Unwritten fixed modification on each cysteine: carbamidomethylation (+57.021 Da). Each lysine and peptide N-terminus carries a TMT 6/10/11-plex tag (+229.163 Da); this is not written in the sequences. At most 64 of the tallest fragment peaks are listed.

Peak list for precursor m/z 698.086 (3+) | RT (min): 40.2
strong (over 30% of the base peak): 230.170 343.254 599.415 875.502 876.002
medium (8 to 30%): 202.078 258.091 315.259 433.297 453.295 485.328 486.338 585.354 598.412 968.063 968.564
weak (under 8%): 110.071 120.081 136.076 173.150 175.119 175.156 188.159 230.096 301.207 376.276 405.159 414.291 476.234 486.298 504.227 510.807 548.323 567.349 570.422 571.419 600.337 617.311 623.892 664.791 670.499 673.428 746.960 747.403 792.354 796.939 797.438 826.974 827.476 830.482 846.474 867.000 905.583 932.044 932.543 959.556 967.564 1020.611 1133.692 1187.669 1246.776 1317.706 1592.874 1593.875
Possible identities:
#1 LPCFVIIDKDGK - 99%
PTMs: only the fixed ones
Explained intensity: 52%
From protein: TlpA family protein disulfide reductase (EU348_02095, A0A411DI17)
Residues whose order the peaks leave open: none
Fragment matches: immonium F (120.081), tag ion (230.170), a1 (315.259), b1 (343.254), y1 (376.276), internal-PCF (405.159), y2 (433.297), y4²⁺ (453.295), internal-PCFV (504.227), y5²⁺ (510.807), y3 (548.323), y6²⁺ (567.349), b3 (600.337), internal-PCFVI (617.311), y7²⁺ (623.892), y8²⁺ (673.428), y9²⁺ (746.960), b4 (747.403), y10²⁺ (826.974), y10²⁺ iso1 (827.476), b10²⁺ (830.482), b5 (846.474), y11²⁺ (875.502), y11²⁺ iso1 (876.002), y4 (905.583), b6 (959.556), y5 (1020.611), y6 (1133.692), b8 (1187.669), y7 (1246.776)

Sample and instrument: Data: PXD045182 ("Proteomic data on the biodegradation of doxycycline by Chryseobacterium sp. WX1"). The specimen is from Chryseobacterium sp. P567. Sample conditions: strain: WX1; material: cells; time: 24 h; medium: doxycycline degradation medium. Digestion of the proteins employed trypsin. Acquired on Orbitrap Exploris 480 with HCD.